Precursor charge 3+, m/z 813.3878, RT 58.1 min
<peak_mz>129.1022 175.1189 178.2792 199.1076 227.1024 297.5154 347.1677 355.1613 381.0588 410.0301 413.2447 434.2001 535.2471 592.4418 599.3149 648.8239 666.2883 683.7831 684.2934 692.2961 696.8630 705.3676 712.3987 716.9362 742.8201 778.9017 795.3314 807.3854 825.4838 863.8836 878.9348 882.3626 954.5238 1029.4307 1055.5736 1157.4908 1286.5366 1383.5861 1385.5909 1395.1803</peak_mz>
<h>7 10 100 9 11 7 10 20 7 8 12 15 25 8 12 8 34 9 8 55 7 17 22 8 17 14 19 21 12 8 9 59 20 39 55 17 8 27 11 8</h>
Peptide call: KVENGALLETPEQFSEMTSGDR, 0.99
Formula: C102H164N28O39S; Calculated monoisotopic mass: 2437.1431 Da; Explained intensity: 74%; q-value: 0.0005; From protein: tRNA pseudouridine synthase B (truB, P32732); Protein positions: 252-273; Precursor neutral mass: 2437.142 Da; Order not shown by the fragments: K1-A6, G20-D21
Assigned peaks: y1 at 175.1189, y3 at 347.1677, y4 at 434.2001, y5 at 535.2471, y6 at 666.2883, y7 at 795.3314, y8 at 882.3626, y9 at 1029.4307, y10 at 1157.4908, y11 at 1286.5366, y12 at 1383.5861, y12²⁺ at 692.2961, y13²⁺ at 742.8201, y15²⁺ at 863.8836, b6 at 599.3149, b7 at 712.3987, b8 at 825.4838, b8²⁺ at 413.2447, b9 at 954.5238, b10 at 1055.5736, b13²⁺ at 705.3676, b14²⁺ at 778.9017, y12-NH3²⁺ at 683.7831, prec-H2O³⁺ at 807.3854, internal TP at 199.1076, internal PE at 227.1024, internal PEQ at 355.1613

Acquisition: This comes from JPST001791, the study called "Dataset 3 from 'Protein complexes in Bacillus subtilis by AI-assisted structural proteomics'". Sampled organism(s): Bacillus subtilis subsp. subtilis str. 168. Protease for the digest: trypsin. Instrument | Orbitrap Fusion Lumos.